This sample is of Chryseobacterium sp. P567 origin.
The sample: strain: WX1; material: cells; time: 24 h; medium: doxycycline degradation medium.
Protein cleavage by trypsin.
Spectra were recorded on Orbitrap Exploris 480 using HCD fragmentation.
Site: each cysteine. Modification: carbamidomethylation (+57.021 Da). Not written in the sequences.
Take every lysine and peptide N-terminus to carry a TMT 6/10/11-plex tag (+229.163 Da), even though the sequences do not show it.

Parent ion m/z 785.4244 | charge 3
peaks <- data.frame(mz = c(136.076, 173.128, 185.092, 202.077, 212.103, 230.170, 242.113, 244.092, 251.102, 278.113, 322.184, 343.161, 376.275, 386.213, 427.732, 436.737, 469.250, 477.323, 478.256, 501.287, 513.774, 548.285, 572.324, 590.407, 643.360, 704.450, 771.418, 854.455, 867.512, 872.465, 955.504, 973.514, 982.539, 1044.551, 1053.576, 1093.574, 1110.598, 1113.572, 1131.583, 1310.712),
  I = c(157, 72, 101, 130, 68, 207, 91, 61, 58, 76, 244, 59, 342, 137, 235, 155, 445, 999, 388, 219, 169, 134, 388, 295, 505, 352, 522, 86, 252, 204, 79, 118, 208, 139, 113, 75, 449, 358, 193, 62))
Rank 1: VGDAAQTTASIGADYNITK (0.99)
Elemental formula: C96[13C]8H170N24[15N]2O35; Mass error: -0.7 ppm; Matched intensity: 72%; Backbone bonds with an ion: 16 of 18; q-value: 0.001; Protein: TonB-dependent receptor (EU348_22185, A0A411DTJ3); Position in protein: 723-741; Precursor neutral mass: 2353.251 Da; Order not shown by the fragments: V1-D3
Fragment annotation:
m/z 136.076: imm(Y)
m/z 230.170: tag ion
m/z 244.092: internal-GDA
m/z 278.113: internal-YN
m/z 376.275: y1
m/z 477.323: y2
m/z 501.287: b3
m/z 572.324: b4
m/z 590.407: y3
m/z 643.360: b5
m/z 704.450: y4
m/z 771.418: b6
m/z 854.455: b7-H2O
m/z 867.512: y5
m/z 872.465: b7
m/z 955.504: b8-H2O
m/z 973.514: b8
m/z 982.539: y6
m/z 1044.551: b9
m/z 1053.576: y7
m/z 1093.574: y8-NH3
m/z 1110.598: y8
m/z 1113.572: b10-H2O
m/z 1131.583: b10
m/z 1310.712: y10